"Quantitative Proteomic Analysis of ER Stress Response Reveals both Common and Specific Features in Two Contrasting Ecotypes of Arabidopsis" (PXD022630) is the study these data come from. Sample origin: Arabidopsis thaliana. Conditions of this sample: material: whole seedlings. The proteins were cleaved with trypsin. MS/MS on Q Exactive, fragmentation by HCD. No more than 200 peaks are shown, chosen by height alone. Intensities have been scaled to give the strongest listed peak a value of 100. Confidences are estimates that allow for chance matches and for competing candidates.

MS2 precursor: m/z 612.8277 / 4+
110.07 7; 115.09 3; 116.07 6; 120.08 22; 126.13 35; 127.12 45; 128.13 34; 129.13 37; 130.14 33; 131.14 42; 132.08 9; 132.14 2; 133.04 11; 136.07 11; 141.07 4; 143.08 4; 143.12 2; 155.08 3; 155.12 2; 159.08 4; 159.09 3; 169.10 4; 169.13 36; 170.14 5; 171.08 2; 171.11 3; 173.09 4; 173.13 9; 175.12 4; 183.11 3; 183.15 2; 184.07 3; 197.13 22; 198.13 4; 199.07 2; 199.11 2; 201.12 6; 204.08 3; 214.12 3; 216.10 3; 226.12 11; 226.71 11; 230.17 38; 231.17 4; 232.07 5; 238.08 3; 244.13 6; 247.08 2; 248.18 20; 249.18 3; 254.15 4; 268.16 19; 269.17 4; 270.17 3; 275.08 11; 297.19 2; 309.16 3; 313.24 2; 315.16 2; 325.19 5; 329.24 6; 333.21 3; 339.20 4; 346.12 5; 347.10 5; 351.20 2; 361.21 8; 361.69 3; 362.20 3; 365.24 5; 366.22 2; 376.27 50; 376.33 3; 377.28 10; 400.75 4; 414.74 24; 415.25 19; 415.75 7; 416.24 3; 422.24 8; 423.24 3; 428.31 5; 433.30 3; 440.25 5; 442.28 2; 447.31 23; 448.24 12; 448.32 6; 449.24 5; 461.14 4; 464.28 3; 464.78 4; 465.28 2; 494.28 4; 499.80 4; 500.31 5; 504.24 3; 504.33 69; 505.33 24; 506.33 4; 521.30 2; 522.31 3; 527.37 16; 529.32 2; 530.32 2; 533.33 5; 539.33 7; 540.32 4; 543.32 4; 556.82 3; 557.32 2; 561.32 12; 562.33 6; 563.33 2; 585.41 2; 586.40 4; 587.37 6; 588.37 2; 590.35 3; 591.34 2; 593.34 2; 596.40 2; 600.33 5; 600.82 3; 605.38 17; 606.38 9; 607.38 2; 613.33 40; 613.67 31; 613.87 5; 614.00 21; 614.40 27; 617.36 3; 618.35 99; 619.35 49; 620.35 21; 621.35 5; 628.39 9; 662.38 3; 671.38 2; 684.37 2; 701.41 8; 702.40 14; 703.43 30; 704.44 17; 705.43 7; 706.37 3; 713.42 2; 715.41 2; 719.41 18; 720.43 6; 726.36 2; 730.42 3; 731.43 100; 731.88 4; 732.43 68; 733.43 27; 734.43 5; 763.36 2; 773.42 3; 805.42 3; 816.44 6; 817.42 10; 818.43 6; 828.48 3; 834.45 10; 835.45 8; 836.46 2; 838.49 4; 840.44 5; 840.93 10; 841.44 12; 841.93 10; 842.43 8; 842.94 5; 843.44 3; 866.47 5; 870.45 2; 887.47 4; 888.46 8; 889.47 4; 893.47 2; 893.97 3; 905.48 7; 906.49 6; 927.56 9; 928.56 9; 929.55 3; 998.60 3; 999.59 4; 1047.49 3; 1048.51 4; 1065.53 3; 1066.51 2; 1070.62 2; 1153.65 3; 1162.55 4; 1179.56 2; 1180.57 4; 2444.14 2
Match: [TMT6plex]-MSLGLPVAATVNC[Carbamidomethyl]ADNTGAK[TMT6plex], probability 0.99
Elemental formula: C98[13C]8H180N26[15N]2O33S2 | Calculated monoisotopic mass: 2447.2918 Da | Mass error: -4.1 ppm | Intensity explained: 68% | Bond coverage: 14 of 19 | Neutral mass: 2447.282 Da
What each peak is: 376.27 y1, 447.31 y2, 504.33 y3, 605.38 y4, 834.45 y6, 905.48 y7, 1179.56 y9, 361.21 b1, 448.24 b2, 561.32 b3, 618.35 b4, 731.43 b5, 828.48 b6, 927.56 b7, 587.37 y4-H2O, 701.41 y5-H2O, 702.40 y5-NH3, 816.44 y6-H2O, 817.42 y6-NH3, 887.47 y7-H2O, 888.46 y7-NH3, 543.32 b3-H2O, 713.42 b5-H2O, 333.21 a1, 533.33 a3, 590.35 a4, 703.43 a5, 115.09 int. AA-CO, 141.07 int. TG-H2O, 143.08 int. AA, 143.12 int. LG-CO, 155.08 int. AT-H2O, 159.08 int. TG, 169.13 int. PV-CO, 171.11 int. LG, 173.09 int. AT, 173.13 int. SL-CO, 183.11 int. SL-H2O, 197.13 int. PV, 201.12 int. SL, 204.08 int. C[Carbamidomethyl]A-CO, 214.12 int. VN, 216.10 int. NT, 226.12 int. AAT-H2O, 232.07 int. C[Carbamidomethyl]A, 244.13 int. AAT, 247.08 int. NC[Carbamidomethyl]-CO, 268.16 int. GLP, 275.08 int. NC[Carbamidomethyl], 315.16 int. TVN, 339.20 int. PVAA, 346.12 int. NC[Carbamidomethyl]A, 347.10 int. C[Carbamidomethyl]AD, 440.25 int. PVAAT, 461.14 int. NC[Carbamidomethyl]AD, 133.04 immonium C(cam), 230.17 whole tag, 126.13 tag reporter, 127.12 tag reporter, 128.13 tag reporter, 129.13 tag reporter, 130.14 tag reporter, 131.14 tag reporter, 132.14 tag reporter+i, 170.14 int. PV-CO+i, 198.13 int. PV+i, 231.17 whole tag+i, 269.17 int. GLP+i, 377.28 y1+i, 448.32 y2+i, 449.24 b2+i, 505.33 y3+i, 506.33 y3+2i, 562.33 b3+i, 563.33 b3+2i, 588.37 y4-H2O+i, 606.38 y4+i, 607.38 y4+2i, 619.35 b4+i, 620.35 b4+2i, 621.35 b4+3i, 704.44 a5+i, 705.43 a5+2i, 732.43 b5+i, 733.43 b5+2i, 734.43 b5+3i, 818.43 y6-NH3+i, 835.45 y6+i, 836.46 y6+2i, 889.47 y7-NH3+i, 906.49 y7+i, 928.56 b7+i, 929.55 b7+2i